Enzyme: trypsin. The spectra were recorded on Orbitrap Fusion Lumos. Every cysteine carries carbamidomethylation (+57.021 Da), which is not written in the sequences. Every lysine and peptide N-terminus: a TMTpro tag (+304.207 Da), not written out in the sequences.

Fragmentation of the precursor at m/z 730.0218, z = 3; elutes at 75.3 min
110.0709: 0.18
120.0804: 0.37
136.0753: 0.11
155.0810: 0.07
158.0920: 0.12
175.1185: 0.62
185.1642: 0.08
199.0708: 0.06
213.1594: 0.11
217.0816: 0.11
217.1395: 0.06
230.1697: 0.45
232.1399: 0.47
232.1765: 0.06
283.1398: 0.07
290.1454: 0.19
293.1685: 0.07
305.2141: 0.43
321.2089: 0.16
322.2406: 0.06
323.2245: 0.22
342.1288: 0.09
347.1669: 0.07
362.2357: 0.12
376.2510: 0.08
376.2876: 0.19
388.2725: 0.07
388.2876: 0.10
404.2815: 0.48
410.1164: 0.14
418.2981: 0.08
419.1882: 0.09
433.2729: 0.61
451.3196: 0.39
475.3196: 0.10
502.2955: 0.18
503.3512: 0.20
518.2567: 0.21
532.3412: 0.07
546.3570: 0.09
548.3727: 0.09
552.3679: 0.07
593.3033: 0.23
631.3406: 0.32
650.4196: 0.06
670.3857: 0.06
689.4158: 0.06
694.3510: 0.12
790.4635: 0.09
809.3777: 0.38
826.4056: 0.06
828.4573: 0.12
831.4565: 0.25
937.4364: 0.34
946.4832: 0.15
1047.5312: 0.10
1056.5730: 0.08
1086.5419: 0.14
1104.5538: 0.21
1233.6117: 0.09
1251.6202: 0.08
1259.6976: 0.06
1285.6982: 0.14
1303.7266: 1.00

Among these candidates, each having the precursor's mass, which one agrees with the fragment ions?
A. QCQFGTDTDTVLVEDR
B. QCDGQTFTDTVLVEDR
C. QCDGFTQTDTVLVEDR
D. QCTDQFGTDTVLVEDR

Option: D; peptide: QCTDQFGTDTVLVEDR. Count of matched b and y ions: 10 for A, 10 for B, 10 for C and 15 for D.

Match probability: 99%
What each peak is:
ion	m/z
y(1)	175.12
b(1)	433.27
cleaved tag	305.21
b(4)	809.38
imm. F	120.08
b(5)	937.44
y(5)	631.34
y(7)	831.46
b(2)	593.30
y(10)	1104.55
y(4)	518.26
y(2)	290.15
y(8)	946.48
y(10)-H2O	1086.54
b(3)	694.35
y(1)-NH3	158.09
y(9)	1047.53
y(3)	419.19
y(11)-H2O	1233.61
y(11)	1251.62